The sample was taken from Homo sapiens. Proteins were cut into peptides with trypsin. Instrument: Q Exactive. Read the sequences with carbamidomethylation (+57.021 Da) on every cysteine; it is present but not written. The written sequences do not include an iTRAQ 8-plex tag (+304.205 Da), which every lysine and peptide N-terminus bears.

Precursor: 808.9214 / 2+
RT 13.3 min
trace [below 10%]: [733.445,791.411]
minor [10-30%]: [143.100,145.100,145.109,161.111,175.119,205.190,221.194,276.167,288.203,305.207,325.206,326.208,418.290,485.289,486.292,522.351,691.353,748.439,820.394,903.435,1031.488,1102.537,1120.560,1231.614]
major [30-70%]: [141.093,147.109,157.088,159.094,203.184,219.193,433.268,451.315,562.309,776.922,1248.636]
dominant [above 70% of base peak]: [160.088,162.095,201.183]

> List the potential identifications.
QEEEM(ox)QAK - confident, 99%

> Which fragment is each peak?
whole tag = 305.21, b1 = 433.27, y1 = 451.32, y2 = 522.35, b2 = 562.31, b3 = 691.35, y4-CH4SO = 733.45, precursor-CH4SO^2+ = 776.92, b4 = 820.39, b5-CH4SO = 903.44, b6-CH4SO = 1031.49

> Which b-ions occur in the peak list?
b1, b2, b3 and b4.

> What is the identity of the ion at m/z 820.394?
The peak at m/z 820.394 belongs to b4, i.e. the first 4 residues (QEEE), charge 1+.

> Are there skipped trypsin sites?
None.

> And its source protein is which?
Myosin-11 (MYH11, P35749), residues 850 to 857.